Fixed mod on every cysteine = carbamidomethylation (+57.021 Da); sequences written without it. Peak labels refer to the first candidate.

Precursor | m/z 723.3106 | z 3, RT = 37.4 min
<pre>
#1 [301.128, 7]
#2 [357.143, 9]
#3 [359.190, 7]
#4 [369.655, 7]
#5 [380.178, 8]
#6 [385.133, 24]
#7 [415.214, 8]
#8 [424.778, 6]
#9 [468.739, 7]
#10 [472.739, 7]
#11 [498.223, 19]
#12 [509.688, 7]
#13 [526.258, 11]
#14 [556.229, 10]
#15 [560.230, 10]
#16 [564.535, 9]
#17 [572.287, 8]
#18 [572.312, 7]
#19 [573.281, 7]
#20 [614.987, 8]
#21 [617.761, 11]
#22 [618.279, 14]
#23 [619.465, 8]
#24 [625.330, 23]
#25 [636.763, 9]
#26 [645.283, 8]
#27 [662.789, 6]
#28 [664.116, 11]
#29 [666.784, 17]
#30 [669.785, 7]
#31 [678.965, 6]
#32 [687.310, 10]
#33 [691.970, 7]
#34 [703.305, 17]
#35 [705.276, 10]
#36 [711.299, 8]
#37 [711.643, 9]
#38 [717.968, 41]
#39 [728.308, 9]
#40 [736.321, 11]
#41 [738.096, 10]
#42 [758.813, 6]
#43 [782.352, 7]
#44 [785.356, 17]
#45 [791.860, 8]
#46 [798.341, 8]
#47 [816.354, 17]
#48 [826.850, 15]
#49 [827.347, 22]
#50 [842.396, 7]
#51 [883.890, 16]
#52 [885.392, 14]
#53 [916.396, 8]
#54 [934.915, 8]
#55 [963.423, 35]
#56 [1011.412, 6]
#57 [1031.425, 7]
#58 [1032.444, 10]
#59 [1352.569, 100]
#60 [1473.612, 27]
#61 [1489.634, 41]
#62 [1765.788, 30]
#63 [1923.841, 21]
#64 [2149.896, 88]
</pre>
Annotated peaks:
- y4, 526.258
- y5 +V, 625.330
- y6 +C, 785.356
- y7 +M, 916.396
- y8 +D, 1031.425
- y11 +PHS, 1352.569
- y12 +H, 1489.634
- y13++ +Y, 826.850
- y14 +I, 1765.788
- y16 +GT, 1923.841
- b7, 816.354
- y12-H2O++, 736.321
- y17-NH3++, 1011.412
- b4-H2O, 385.133
- b5-H2O, 498.223
- b7-H2O, 798.341
- b9-H2O, 1032.444
- b11-H2O++, 617.761
- y13++ iso1, 827.347
Assignment: EDGTIYHPHSDMCVTSYR (prob. 0.99)
Molecular formula: C91H134N26O32S2 | Theoretical neutral mass: 2166.9099 Da | Precursor error: +0.0 ppm

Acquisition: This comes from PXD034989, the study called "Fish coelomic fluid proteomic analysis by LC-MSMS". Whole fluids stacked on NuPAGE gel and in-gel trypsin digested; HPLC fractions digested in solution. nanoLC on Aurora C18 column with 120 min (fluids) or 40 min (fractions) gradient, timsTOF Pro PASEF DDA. Digestion: trypsin. Run on timsTOF Pro.